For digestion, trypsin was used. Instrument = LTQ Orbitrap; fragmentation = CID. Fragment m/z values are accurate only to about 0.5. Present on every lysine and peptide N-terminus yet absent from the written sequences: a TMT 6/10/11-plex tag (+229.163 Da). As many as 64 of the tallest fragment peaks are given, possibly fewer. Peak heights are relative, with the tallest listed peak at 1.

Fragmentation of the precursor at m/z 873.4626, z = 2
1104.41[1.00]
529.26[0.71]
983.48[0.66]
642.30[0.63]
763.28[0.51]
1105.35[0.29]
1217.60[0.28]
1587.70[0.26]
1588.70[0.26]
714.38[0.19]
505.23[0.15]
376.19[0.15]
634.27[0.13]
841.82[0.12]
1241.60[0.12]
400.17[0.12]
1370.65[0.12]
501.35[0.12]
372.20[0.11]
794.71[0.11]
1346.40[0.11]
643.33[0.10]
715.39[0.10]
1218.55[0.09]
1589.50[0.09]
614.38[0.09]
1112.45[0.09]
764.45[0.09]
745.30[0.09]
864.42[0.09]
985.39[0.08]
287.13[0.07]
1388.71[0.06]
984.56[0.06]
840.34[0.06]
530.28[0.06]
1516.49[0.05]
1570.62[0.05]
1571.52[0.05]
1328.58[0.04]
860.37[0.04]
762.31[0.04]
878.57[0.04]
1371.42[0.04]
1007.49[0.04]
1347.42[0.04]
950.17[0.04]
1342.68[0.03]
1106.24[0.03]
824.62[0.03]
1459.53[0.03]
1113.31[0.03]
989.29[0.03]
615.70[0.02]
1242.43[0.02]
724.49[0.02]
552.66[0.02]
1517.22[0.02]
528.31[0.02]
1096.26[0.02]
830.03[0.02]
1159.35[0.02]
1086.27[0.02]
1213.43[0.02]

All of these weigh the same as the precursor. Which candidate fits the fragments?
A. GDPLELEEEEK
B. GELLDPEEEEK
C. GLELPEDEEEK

It is C, GLELPEDEEEK.

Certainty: high, 99%
Identified fragments:
* 1104.41 = y7
* 529.26 = b3
* 983.48 = b7
* 642.30 = b4
* 763.28 = y4
* 1105.35 = y7 M+1
* 1217.60 = y8
* 505.23 = y2
* 376.19 = y1
* 634.27 = y3
* 1241.60 = b9
* 400.17 = b2
* 1370.65 = b10
* 501.35 = a3
* 372.20 = a2
* 643.33 = b4 M+1
* 1218.55 = y8 M+1
* 614.38 = a4
* 1112.45 = b8
* 764.45 = y4 M+1
* 745.30 = y4-H2O
* 864.42 = precursor-H2O++
* 287.13 = b1
* 984.56 = b7 M+1
* 840.34 = a6
* 530.28 = b3 M+1
* 1328.58 = y9-H2O
* 860.37 = y5-H2O
* 1007.49 = y6
* 1342.68 = a10
* 1459.53 = y10
* 1113.31 = b8 M+1
* 989.29 = y6-H2O
* 1242.43 = b9 M+1
* 552.66 = y7++